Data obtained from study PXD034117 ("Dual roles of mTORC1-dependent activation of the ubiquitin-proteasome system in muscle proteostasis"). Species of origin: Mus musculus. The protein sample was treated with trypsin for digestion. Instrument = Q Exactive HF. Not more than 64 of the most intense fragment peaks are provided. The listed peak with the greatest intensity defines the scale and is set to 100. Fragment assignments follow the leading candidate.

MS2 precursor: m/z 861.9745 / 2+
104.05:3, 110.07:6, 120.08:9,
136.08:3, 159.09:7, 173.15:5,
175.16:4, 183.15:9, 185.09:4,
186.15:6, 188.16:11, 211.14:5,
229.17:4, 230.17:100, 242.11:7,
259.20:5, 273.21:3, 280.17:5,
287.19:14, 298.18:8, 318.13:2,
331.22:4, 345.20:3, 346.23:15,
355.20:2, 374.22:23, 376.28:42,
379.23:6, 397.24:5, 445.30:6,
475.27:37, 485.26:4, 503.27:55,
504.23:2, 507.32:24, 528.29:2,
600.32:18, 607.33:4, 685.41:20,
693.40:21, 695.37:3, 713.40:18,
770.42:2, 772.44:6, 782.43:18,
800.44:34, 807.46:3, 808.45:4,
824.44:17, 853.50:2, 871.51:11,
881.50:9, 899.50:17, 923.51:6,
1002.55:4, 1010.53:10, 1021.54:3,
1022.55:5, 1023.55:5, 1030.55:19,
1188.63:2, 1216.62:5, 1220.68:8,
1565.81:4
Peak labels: 376.28 = y1; 507.32 = y2; 693.40 = y3; 824.44 = y4; 923.51 = y5; 1010.53 = y6; 1220.68 = y8; 287.19 = b1; 374.22 = b2; 503.27 = b3; 600.32 = b4; 713.40 = b5; 800.44 = b6; 899.50 = b7; 1030.55 = b8; 1216.62 = b9; 485.26 = b3-H2O; 782.43 = b6-H2O; 881.50 = b7-H2O; 259.20 = a1; 346.23 = a2; 475.27 = a3; 685.41 = a5; 772.44 = a6; 871.51 = a7; 1002.55 = a8; 1188.63 = a9; 183.15 = int PI-CO; 211.14 = int PI; 280.17 = int PIS-H2O; 298.18 = int PIS; 318.13 = int MW; 397.24 = int PISV; 504.23 = int SVMW; 528.29 = int PISVM; 104.05 = imm(M); 159.09 = imm(W); 230.17 = intact tag
Likeliest peptide: (+229.16)-GSEPISVMWMK(+229.16), 99%
Modifications: a TMT 6/10/11-plex tag on the N-terminus and a TMT 6/10/11-plex tag on K11
Molecular formula: C72[13C]8H129N15[15N]2O20S2
Precursor mass error: +5.5 ppm
Explained intensity: 84%
Measured neutral mass: 1721.934 Da
Stretches of unproven order: none